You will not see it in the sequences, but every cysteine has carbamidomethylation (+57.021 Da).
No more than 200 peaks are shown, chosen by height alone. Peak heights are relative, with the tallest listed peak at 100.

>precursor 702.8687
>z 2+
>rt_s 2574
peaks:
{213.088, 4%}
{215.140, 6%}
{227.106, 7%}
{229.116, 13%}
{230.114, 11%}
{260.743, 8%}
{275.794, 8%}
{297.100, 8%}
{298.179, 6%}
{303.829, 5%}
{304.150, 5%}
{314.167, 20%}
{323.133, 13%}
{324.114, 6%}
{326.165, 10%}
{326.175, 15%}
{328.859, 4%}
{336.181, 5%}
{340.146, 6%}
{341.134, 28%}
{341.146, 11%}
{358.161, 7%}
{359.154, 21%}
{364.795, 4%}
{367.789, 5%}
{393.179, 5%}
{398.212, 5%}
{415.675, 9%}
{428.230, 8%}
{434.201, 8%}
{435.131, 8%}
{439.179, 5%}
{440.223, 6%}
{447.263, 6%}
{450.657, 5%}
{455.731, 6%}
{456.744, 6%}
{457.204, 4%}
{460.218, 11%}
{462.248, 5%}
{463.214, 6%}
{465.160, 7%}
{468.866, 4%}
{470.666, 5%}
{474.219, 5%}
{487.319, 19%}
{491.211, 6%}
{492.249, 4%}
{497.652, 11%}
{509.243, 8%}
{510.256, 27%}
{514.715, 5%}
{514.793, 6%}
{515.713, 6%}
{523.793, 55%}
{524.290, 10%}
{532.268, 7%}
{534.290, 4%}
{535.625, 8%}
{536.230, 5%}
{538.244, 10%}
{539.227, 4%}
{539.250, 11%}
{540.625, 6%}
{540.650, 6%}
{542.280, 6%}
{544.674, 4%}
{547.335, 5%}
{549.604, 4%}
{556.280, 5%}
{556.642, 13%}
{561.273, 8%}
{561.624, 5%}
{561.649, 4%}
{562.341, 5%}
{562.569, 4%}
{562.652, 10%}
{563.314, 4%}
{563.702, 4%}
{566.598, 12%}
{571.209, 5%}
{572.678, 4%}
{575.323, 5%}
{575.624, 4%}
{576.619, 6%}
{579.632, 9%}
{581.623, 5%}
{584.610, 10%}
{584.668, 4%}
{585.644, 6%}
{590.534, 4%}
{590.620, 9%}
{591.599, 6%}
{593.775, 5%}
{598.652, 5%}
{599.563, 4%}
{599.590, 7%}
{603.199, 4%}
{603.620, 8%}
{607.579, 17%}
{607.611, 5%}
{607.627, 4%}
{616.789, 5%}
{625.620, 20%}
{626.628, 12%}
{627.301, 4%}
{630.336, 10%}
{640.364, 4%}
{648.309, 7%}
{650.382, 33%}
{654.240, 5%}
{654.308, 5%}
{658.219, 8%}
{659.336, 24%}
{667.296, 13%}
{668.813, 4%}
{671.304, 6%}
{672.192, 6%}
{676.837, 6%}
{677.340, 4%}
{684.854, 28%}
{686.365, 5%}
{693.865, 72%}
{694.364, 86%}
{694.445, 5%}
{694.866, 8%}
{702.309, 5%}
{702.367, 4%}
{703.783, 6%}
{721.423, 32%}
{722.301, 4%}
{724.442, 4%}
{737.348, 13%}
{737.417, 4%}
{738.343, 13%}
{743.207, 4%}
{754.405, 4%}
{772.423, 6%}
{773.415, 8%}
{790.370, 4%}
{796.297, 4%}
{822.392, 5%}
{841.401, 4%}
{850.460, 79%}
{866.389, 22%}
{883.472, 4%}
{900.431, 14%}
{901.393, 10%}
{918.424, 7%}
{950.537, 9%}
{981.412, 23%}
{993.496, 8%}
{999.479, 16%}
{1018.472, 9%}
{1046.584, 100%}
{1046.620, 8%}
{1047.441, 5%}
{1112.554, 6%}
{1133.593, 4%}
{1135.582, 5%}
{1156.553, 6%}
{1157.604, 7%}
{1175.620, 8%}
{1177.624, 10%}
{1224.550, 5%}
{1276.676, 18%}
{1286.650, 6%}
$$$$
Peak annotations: 487.319 is y4; 650.382 is y5; 721.423 is y6; 850.460 is y7; 1046.584 is y9; 523.793 is y9++; 1175.620 is y10; 1276.676 is y11; 230.114 is b2; 359.154 is b3; 918.424 is b8; 514.793 is y9-H2O++; 1157.604 is y10-H2O; 630.336 is y11-NH3++; 213.088 is b2-NH3; 341.146 is b3-H2O; 439.179 is b4-NH3; 538.244 is b5-NH3; 667.296 is b6-NH3; 737.348 is b7-H2O; 901.393 is b8-NH3; 999.479 is b9-H2O; 1112.554 is b10-H2O; 693.865 is parent-H2O++; 694.364 is parent-NH3++; 229.116 is internal VE; 463.214 is internal VEAY; 659.336 is internal PVEAYV; 694.866 is parent-NH3++ M+1
Likeliest peptide: QTEPVEAYVIQK
Assignment confidence: 0.99
Alternative assignments: none
PTMs: none; Chemical formula: C63H101N15O21; Monoisotopic mass: 1403.7296 Da; Error: -4.8 ppm; Matched intensity: 41%; Protein: Microtubule associated protein 1B (MAP1B, A0A3Q1MTY6); Position in protein: 866-877; Measured neutral mass: 1403.723 Da

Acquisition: Source organism: Bos taurus. Recorded for this sample: material: pool of 4 embryos; time: 8-12 cell stage. Enzyme: trypsin. MS used: timsTOF.